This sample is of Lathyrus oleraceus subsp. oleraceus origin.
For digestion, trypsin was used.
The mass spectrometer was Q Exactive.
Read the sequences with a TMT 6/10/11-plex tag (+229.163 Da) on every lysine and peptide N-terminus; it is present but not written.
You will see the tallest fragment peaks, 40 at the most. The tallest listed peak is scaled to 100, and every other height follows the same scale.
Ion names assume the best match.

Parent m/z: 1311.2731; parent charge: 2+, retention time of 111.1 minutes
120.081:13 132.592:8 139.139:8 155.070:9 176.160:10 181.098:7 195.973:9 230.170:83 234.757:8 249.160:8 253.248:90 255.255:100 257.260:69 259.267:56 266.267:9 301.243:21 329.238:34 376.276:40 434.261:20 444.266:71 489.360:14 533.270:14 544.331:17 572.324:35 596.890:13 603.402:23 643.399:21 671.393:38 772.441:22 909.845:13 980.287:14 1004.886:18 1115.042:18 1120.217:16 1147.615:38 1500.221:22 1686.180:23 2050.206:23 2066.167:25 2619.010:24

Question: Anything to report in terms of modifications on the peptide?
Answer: None.

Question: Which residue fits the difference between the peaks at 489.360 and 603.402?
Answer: The distance between the peaks is 114.042, which fits the residue mass of asparagine (N), 114.043.

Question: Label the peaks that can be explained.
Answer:
376.28: y1
489.36: y2
603.40: y3
2050.21: y16
329.24: b1
444.27: b2
572.32: b3
671.39: b4
772.44: b5
1147.62: b8
301.24: a1
544.33: a3
643.40: a4
120.08: F immonium
230.17: whole tag

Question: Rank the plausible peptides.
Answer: {"VDQVTLFDLILAANYLNIK": "99%"}

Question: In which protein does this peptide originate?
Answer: SKP1-like protein (KIW84_024449, A0A9D4YI13, Pisum sativum), residues 88 to 106.

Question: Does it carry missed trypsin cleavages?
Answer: Missed sites: 0.

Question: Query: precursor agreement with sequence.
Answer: The expected m/z is 1311.2696, making the error +2.7 ppm.